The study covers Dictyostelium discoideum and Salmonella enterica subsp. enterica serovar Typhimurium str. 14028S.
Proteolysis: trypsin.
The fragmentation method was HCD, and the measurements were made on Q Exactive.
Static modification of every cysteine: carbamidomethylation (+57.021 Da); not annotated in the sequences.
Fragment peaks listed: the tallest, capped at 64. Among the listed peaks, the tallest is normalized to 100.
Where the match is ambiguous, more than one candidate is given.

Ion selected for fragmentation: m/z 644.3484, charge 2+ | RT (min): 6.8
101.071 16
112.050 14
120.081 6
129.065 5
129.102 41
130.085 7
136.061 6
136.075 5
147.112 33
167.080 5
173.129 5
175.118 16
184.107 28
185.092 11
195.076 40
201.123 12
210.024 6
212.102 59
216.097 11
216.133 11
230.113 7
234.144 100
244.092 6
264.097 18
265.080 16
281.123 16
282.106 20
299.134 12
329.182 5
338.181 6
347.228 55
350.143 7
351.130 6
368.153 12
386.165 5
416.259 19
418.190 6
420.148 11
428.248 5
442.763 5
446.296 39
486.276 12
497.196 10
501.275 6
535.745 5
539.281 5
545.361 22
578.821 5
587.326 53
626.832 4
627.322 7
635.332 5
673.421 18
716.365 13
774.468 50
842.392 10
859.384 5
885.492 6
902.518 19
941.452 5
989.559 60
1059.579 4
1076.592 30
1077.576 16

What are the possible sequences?
#1 NPSSQTQVVISK (very high)

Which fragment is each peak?
  147.112 y1+
  234.144 y2+
  347.228 y3+
  446.296 y4+
  545.361 y5+
  673.421 y6+
  774.468 y7+
  902.518 y8+
  989.559 y9+
  1076.592 y10+
  587.326 y11++
  212.102 b2+
  299.134 b3+
  386.165 b4+
  842.392 b8+
  129.102 y1-H2O+
  130.085 y1-NH3+
  216.133 y2-H2O+
  885.492 y8-NH3+
  442.763 y8-H2O++
  486.276 y9-H2O++
  195.076 b2-NH3+
  281.123 b3-H2O+
  282.106 b3-NH3+
  368.153 b4-H2O+
  497.196 b5-NH3+
  184.107 a2+
  167.080 internal PS-H2O
  173.129 internal IS-CO
  185.092 internal PS
  201.123 internal IS
  216.097 internal SQ
  230.113 internal QT
  329.182 internal TQV
  428.248 internal TQVV
  101.071 imm Q

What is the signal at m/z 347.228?
Peak at m/z 347.228, assigned y3+: the last 3 residues (ISK), charge 1+.

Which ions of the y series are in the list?
y1, y2, y3, y4, y5, y6, y7, y8, y9, y10 and y11.